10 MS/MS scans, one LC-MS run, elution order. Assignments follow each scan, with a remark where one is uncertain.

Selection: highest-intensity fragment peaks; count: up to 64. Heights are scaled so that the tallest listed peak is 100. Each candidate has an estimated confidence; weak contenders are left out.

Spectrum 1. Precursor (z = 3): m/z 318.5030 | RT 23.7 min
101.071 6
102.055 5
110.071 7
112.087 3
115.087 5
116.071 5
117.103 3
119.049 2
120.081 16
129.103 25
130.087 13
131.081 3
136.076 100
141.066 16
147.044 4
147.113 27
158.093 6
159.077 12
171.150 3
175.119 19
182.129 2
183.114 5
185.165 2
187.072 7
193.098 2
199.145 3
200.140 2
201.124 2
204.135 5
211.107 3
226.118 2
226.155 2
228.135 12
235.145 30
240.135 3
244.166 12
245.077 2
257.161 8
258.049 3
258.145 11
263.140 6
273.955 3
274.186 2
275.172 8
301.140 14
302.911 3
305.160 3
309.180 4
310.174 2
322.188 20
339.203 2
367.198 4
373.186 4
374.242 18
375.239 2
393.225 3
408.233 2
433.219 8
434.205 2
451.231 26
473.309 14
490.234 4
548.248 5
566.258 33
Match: TDKEIGYK
Conf.: tentative
Not ruled out: -
Peak identities: 136.076 Y immonium | 147.113 y1 | 129.103 y1-H2O | 130.087 y1-NH3 | 102.055 E immonium | 367.198 y3 | 305.160 y5 2+ | 310.174 y2

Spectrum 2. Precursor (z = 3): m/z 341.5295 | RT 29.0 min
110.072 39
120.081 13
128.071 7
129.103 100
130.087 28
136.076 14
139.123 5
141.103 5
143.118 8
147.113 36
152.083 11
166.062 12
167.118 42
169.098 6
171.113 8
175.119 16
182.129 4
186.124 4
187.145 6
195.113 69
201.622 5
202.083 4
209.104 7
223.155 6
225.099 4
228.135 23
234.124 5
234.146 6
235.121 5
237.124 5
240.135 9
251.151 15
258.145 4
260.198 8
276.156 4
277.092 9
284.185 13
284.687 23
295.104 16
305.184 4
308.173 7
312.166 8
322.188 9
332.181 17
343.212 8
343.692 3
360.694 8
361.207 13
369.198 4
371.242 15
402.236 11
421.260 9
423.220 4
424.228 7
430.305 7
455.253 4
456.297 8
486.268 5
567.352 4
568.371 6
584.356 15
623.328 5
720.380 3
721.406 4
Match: ITSHQLPAR
Conf.: good
Not ruled out: -
Monoisotopic mass: 1021.5669 Da
Precursor mass error: -0.2 ppm
Peak identities: 110.072 H immonium | 332.181 b6-NH3 2+ | 175.119 y1 | 584.356 y5 | 343.212 y3 | 456.297 y4 | 187.145 a2 | 455.253 y8 2+

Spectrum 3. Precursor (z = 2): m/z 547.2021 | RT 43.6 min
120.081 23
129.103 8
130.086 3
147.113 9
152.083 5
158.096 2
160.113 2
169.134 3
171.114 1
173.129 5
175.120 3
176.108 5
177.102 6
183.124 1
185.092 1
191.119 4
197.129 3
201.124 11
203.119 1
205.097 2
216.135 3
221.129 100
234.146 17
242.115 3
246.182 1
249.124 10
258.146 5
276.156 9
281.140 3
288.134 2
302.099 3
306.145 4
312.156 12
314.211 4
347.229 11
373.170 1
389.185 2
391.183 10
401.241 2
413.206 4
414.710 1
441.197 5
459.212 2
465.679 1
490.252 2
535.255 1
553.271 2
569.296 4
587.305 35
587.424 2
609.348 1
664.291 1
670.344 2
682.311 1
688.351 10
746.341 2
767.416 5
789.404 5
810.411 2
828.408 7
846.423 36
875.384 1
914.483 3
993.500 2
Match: no reliable match
A peptide near this m/z would explain some peaks: TFGTTPVDEK/2 at m/z 547.77, with 147.113 y1 | 249.124 b2 | 276.156 y2 | 306.145 b3 | 391.183 y3 | 490.252 y4 | 587.305 y5 | 688.351 y6 | 789.404 y7 | 846.423 y8

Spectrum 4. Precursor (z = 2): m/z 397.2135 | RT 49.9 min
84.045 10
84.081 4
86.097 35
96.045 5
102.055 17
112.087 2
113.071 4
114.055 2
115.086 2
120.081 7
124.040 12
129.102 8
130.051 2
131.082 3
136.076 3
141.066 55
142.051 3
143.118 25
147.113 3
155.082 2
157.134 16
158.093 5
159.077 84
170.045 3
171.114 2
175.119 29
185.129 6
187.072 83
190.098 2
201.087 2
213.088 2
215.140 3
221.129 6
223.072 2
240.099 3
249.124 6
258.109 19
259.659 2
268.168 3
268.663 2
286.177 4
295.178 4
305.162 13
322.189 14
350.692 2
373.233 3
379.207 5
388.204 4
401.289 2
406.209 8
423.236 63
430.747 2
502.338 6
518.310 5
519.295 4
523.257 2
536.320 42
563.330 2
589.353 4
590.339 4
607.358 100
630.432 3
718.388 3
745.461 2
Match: GEALTFR
Conf.: good
Not ruled out: -
Monoisotopic mass: 792.4130 Da
Precursor mass error: -0.7 ppm
Peak identities: 607.358 y5 | 159.077 a2 | 187.072 b2 | 423.236 y3 | 536.320 y4 | 86.097 L/I immonium | 175.119 y1 | 258.109 b3 | 102.055 E immonium | 157.134 internal AL-CO | 322.189 y2 | 305.162 y2-NH3 | 84.045 E-H2O immonium | 406.209 y3-NH3 | 120.081 F immonium | 185.129 internal AL | 221.129 internal TF-CO | 249.124 internal TF | 158.093 y1-NH3 | 518.310 y4-H2O | 589.353 y5-H2O | 519.295 y4-NH3 | 295.178 y5-H2O 2+ | 286.177 internal ALT | 268.168 internal ALT-H2O | 718.388 y6-H2O | 240.099 b3-H2O | 215.140 internal LT | 259.659 y4-H2O 2+ | 112.087 R-NH3 immonium | 201.087 internal EA | 268.663 y4 2+

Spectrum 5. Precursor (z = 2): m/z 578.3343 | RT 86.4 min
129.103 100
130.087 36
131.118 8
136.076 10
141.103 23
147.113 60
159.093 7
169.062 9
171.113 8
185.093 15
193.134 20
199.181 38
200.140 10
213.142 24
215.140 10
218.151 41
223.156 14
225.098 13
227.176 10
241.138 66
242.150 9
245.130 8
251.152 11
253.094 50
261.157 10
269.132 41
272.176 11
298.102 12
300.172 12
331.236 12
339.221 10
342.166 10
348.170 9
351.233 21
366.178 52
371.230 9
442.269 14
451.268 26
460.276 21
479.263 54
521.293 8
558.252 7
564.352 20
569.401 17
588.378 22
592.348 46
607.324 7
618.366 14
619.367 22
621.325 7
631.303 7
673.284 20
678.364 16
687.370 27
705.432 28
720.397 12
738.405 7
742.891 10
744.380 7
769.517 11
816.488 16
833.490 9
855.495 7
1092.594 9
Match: EGEASLPIVLK
Conf.: fair
Not ruled out: -
Peak identities: 129.103 y1-H2O | 147.113 y1 | 130.087 y1-NH3 | 569.401 y5 | 298.102 b3-H2O | 769.517 y7 | 169.062 b2-H2O

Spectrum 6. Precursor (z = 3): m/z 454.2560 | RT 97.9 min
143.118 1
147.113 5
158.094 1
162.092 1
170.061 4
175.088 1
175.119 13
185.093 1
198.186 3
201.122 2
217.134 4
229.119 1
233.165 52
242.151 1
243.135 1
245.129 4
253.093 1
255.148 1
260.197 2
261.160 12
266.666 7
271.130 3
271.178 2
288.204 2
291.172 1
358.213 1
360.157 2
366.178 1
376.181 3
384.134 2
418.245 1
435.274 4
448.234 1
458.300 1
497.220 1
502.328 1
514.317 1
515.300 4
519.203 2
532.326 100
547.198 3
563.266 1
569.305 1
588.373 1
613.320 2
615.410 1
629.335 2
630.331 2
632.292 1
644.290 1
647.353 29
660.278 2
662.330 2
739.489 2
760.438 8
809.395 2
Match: no peptide assigned

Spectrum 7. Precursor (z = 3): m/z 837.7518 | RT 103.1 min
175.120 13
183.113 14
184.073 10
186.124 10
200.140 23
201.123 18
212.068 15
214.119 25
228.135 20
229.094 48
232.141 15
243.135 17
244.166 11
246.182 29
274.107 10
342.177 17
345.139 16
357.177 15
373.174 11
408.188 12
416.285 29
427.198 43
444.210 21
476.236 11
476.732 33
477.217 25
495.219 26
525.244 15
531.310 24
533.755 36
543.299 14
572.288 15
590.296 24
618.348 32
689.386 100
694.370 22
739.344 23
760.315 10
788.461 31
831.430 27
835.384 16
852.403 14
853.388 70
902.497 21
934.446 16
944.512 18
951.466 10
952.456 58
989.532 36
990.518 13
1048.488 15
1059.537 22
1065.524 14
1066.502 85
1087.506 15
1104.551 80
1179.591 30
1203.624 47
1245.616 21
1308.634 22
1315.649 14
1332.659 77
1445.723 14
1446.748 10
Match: no confident match
A peptide near this m/z would explain some peaks: NNLSWDIHYWIGR/2 at m/z 837.41, with 175.120 y1 | 229.094 b2 | 232.141 y2 | 342.177 b3 | 694.370 y5 | 831.430 y6 | 944.512 y7 | 1059.537 y8 | 1245.616 y9 | 1445.723 y11

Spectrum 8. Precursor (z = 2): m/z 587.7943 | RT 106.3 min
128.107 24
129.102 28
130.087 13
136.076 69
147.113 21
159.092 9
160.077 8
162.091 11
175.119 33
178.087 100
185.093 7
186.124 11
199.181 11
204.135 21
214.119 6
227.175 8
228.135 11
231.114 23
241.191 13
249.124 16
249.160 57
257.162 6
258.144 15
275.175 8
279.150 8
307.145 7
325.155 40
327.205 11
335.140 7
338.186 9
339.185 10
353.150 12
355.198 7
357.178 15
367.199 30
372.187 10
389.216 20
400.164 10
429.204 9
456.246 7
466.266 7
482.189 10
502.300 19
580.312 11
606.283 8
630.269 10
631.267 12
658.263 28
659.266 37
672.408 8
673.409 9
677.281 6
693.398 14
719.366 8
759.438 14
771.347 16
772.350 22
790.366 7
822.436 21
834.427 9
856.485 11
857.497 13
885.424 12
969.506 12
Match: (ac)-YFEINPPPR
Conf.: tentative
Not ruled out: -
Peak identities: 178.087 a1 | 136.076 Y immonium | 325.155 a2 | 175.119 y1 | 822.436 y7 | 693.398 y6 | 353.150 b2 | 885.424 b7-H2O | 969.506 y8 | 580.312 y5 | 482.189 b3 | 335.140 b2-H2O | 466.266 y4

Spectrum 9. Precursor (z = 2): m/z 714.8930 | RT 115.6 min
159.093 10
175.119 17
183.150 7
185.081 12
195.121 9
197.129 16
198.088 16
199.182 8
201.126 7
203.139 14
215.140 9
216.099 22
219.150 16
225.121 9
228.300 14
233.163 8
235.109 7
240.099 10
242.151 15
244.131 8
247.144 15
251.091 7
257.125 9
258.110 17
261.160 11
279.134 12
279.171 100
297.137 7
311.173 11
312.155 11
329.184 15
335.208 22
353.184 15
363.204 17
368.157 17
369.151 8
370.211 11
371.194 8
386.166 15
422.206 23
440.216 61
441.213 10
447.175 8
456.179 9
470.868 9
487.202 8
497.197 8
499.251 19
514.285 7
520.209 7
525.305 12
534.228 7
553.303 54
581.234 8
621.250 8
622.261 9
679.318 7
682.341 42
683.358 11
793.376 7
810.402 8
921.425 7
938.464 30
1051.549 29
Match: unidentified

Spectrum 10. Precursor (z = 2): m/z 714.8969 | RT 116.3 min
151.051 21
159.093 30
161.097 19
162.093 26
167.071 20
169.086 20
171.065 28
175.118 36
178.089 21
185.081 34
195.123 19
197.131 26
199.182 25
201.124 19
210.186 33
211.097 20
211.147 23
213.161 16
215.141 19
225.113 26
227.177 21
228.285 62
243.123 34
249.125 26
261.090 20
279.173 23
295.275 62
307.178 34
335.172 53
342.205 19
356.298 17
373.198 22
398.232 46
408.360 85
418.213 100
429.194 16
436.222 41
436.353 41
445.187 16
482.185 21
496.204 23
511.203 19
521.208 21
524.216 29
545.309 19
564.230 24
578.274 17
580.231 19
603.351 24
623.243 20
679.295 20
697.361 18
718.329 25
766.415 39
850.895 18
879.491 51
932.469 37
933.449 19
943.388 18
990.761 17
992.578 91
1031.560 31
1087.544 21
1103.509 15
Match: none found

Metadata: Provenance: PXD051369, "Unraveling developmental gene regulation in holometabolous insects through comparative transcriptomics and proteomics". Sample: Bombyx mori. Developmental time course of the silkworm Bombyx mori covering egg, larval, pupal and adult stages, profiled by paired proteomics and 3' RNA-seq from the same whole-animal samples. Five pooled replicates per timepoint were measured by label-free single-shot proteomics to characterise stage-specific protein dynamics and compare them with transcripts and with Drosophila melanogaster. Cryo-milled whole animals lysed in LDS/DTT, short NuPAGE gel run, in-gel trypsin digestion, C18 StageTips; 50 cm C18 nanoLC, Orbitrap Exploris 480, positive mode, top-20 DDA; MaxQuant LFQ. The sample: material: whole animal; time: pupa, day 3 post-pupation; stage: pupa. Proteins were digested with trypsin. Spectra were recorded on Orbitrap Exploris 480 using HCD fragmentation.